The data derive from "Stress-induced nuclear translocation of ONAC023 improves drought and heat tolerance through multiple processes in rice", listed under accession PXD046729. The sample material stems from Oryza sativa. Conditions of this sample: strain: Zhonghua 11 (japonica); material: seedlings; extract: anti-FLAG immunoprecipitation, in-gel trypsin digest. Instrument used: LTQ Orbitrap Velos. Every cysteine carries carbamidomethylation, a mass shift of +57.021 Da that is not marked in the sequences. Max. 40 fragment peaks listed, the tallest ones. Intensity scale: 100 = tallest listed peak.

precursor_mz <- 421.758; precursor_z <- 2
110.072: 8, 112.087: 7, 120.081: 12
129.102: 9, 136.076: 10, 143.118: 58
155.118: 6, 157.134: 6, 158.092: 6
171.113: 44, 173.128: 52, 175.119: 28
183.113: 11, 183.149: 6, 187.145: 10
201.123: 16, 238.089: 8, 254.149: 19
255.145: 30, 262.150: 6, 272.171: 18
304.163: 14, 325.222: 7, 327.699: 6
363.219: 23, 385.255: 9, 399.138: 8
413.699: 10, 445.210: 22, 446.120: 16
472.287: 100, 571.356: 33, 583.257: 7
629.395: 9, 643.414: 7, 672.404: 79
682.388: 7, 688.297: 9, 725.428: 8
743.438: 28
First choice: (ac)-KTVVTPR (70%) or K(ac)TVVTPR (25%)
The doubt is over which residue is modified.
Peak assignments (first sequence):
* 472.287 = y4
* 672.404 = y6
* 143.118 = a1
* 173.128 = internal-TV-CO
* 171.113 = b1
* 255.145 = y2-NH3
* 175.119 = y1
* 254.149 = b2-H2O
* 201.123 = internal-TV
* 183.113 = internal-TV-H2O
* 112.087 = imm. R-NH3
* 327.699 = y6-H2O++
* 158.092 = y1-NH3